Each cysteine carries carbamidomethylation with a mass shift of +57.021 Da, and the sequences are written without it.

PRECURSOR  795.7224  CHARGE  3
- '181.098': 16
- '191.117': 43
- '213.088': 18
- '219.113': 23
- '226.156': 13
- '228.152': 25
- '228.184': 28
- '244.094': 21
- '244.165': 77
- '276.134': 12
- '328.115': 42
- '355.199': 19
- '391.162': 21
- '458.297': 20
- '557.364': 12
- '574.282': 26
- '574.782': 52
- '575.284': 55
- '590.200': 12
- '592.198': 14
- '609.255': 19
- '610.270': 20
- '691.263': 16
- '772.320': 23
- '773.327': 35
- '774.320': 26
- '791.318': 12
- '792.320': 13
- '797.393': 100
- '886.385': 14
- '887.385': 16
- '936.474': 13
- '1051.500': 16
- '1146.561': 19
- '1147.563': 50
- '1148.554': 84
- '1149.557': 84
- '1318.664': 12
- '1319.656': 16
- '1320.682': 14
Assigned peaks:
m/z 244.17: y2 +PK
m/z 458.30: y4 +TL
m/z 557.36: y5 +V
m/z 1146.56: y10
m/z 219.11: b2 +AF
m/z 226.16: y2-H2O
m/z 1148.55: y20-H2O^2
m/z 191.12: a2
m/z 328.12: int(PDD)
m/z 355.20: int(PTVG)
m/z 391.16: int(FQD)
Peptide candidates:
* AFQDFYPTVGLPDDMMVTLPK (90%)
Modifications: none | Matched intensity: 32% | Cleavages seen: 5 of 20 | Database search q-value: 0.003 | Source protein: Lipocalin 15 (LCN15, A0A9L0RF79) | Organism: Equus caballus | Residues the ladder does not order: A1-F2, Q3-L11, P12-M16, T18-L19, P20-K21

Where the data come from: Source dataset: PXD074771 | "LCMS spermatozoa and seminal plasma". The origin of the sample is Equus caballus. Experimental condition: material: seminal plasma. Digestion was done with trypsin. Precursors were fragmented using HCD; instrument: Q Exactive HF.